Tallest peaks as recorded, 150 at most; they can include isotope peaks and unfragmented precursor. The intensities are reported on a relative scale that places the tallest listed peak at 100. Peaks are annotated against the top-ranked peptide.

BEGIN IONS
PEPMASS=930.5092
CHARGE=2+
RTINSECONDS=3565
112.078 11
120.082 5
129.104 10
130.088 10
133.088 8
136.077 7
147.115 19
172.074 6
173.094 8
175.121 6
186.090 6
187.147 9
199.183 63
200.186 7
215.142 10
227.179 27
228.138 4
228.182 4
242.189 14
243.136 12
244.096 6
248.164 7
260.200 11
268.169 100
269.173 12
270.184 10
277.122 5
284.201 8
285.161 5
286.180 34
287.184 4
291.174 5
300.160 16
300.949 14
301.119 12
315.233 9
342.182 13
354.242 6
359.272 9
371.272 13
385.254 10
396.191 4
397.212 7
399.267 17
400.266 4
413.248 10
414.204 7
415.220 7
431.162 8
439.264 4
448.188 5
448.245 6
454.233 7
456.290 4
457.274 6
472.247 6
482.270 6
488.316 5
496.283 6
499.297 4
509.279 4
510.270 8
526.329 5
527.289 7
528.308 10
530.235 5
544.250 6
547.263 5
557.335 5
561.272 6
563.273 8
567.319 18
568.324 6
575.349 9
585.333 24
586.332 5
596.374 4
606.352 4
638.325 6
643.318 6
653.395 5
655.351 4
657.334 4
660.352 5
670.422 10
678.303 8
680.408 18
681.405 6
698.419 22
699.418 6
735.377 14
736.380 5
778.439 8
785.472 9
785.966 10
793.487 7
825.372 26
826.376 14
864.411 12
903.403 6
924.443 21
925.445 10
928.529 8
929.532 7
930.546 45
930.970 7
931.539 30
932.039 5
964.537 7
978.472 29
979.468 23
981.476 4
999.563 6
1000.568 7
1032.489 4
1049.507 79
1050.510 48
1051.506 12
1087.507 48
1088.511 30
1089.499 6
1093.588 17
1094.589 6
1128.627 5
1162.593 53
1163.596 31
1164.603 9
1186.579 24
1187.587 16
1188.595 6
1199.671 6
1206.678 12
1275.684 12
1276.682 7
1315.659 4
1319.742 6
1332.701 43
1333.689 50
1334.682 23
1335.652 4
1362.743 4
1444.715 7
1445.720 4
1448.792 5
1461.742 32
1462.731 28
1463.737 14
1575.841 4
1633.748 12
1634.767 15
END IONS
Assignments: 147.115 y1, 260.200 y2, 359.272 y3, 488.316 y4, 575.349 y5, 735.377 y6, 864.411 y7, 978.472 y8, 1049.507 y9, 1162.593 y10, 1275.684 y11, 1332.701 y12, 1461.742 y13, 173.094 b2, 286.180 b3, 399.267 b4, 528.308 b5, 585.333 b6, 698.419 b7, 129.104 y1-H2O, 130.088 y1-NH3, 242.189 y2-H2O, 557.335 y5-H2O, 1032.489 y9-NH3, 1315.659 y12-NH3, 1444.715 y13-NH3, 268.169 b3-H2O, 567.319 b6-H2O, 680.408 b7-H2O, 793.487 b8-H2O, 371.272 a4, 670.422 a7, 186.090 int. AN, 187.147 int. TL-CO, 215.142 int. TL, 243.136 int. IE, 244.096 int. NE, 300.160 int. IEG, 413.248 int. LIEG, 457.274 int. TLIE, 269.173 b3-H2O M+1, 287.184 b3 M+1, 568.324 b6-H2O M+1, 586.332 b6 M+1, 681.405 b7-H2O M+1, 699.418 b7 M+1, 736.380 y6 M+1, 979.468 y8 M+1, 1050.510 y9 M+1, 1051.506 y9 M+2, 1163.596 y10 M+1, 1164.603 y10 M+2, 1276.682 y11 M+1, 1445.720 y13-NH3 M+1
Candidate: ATLIEGLIANEC(cam)SEVIK [0.99]
Modifications: carbamidomethylation on C12 | Elemental formula: C80H138N20O28S | Calculated mass: 1858.9710 Da | Precursor error: +17.6 ppm | Share of listed intensity explained: 48% | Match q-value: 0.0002 | Protein: Hydrolase (CKN69_07760, A0A7Z8D002) | Residues: 191-207 | Precursor neutral mass: 1859.004 Da
Another precursor seems to contribute: IIGNEFVYVFDDEATK, 2+, precursor 930.47. Ions: 227.179 b2, 248.164 y2, 284.201 b3, 448.245 y4, 527.289 b5, 563.273 y5, 678.303 y6, 825.372 y7, 924.443 y8, 1087.507 y9, 1186.579 y10

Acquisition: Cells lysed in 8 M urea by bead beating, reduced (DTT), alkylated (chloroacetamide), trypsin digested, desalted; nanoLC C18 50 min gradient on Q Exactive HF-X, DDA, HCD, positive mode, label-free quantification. The sample: material: bacterial cells; medium: meat simulation medium; time: exponential growth phase. Enzyme: trypsin. Fragmentation was carried out by HCD, with Q Exactive HF-X as the instrument.